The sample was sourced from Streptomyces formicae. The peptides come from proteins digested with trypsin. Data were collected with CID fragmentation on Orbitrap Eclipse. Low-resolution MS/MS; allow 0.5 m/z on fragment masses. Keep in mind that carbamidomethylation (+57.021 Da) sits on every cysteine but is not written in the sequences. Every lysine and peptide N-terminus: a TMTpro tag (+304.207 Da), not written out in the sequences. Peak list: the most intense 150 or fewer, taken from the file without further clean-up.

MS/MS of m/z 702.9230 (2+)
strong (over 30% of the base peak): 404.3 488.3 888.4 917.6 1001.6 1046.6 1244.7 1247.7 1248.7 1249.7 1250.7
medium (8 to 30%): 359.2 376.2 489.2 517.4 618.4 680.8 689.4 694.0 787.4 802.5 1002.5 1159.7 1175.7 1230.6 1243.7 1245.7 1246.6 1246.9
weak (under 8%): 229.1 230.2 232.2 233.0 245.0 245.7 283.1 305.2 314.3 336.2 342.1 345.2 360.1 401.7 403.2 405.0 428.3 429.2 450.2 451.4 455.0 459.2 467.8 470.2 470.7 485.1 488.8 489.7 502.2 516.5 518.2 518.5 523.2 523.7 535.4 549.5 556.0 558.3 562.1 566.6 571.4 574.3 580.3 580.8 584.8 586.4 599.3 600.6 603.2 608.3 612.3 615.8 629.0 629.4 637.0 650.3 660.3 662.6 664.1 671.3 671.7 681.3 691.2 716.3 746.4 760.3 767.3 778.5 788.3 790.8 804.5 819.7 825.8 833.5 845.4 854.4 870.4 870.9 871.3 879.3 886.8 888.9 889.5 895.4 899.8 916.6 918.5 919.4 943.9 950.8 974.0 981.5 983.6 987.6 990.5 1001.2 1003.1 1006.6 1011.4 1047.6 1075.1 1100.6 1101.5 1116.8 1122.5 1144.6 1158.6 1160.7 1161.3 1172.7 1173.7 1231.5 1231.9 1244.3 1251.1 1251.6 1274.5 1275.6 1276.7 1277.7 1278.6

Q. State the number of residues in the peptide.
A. 10 residues.

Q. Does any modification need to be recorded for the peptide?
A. No modifications to list.

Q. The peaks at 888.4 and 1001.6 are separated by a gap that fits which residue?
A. Subtraction gives 113.2, which matches the residue mass of leucine or isoleucine (L/I) (113.1).

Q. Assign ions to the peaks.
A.
229.1 y2-NH3
342.1 y3-NH3
359.2 y3
360.1 y3 iso1
376.2 a1
404.3 b1
488.3 y4
517.4 b2
603.2 y5
618.4 b3
689.4 b4
694.0 precursor-H2O²⁺
716.3 y6
787.4 y7
788.3 y7 iso1
802.5 b5
888.4 y8
917.6 b6
918.5 b6 iso1
983.6 y9-H2O
1001.6 y9
1002.5 y9 iso1
1046.6 b7
1047.6 b7 iso1
1159.7 b8
1160.7 b8 iso1
1230.6 b9
1231.5 b9 iso1

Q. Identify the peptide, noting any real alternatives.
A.
- VLTALDEIAR (99%)